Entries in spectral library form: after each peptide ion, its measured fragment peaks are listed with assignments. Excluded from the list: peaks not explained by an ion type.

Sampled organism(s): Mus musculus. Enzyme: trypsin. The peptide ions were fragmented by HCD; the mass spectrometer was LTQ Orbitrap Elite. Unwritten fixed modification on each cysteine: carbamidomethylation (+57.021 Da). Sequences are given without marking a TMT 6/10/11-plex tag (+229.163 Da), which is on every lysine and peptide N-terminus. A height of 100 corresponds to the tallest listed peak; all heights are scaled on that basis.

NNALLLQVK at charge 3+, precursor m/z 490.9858
101.071=4.89 <immonium Q>;199.181=5.87 <int LL-CO>;227.176=3.85 <int LL>;230.170=78.76 <cleaved tag>;242.150=7.12 <int LQ>;316.219=3.83 <a1>;
344.213=45.80 <b1>;376.276=100.00 <y1>;430.262=4.50 <a2>;458.256=49.22 <b2>;475.345=48.95 <y2>;501.298=20.13 <a3>;
529.294=76.03 <b3>;585.391=5.93 <y3-H2O>;586.374=19.43 <y3-NH3>;603.404=22.74 <y3>;614.384=16.44 <a4>;642.378=87.84 <b4>;
716.492=11.23 <y4>;727.462=6.60 <a5>;755.463=35.89 <b5>
Chance of being right: 0.99